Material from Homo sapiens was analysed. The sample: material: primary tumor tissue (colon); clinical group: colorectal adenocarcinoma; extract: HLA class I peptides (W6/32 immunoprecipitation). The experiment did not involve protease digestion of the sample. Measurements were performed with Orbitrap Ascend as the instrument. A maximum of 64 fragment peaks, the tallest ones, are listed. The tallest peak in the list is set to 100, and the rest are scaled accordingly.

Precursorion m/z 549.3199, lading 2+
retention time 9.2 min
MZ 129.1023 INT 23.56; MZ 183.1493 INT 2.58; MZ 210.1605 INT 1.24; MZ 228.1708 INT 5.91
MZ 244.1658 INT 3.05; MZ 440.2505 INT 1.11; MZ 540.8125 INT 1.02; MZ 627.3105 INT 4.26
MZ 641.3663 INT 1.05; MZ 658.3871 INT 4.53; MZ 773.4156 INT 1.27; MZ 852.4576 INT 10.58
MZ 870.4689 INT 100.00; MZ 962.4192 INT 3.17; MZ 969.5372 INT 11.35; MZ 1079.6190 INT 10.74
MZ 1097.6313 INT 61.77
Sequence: KVPDQKGTPK
Probability: 99%
Next best: none
PTMs: none
Monoisotopic mass: 1096.6241 Da
Matched intensity: 93%
Protein: Sterile alpha motif domain-containing protein 12 (SAMD12, Q8N8I0)
Location: 45-54
Order not fixed by the main ion series: Q5-T8, P9-K10
Peak annotations:
y1-18 129.10
b2-18 210.16
b2 228.17
y2 244.17
b4 440.25
int(PDQKGT) 627.31
y6-17 641.37
y6 658.39
y7 773.42
y8-18 852.46
y8 870.47
y9 969.54
parent 1097.63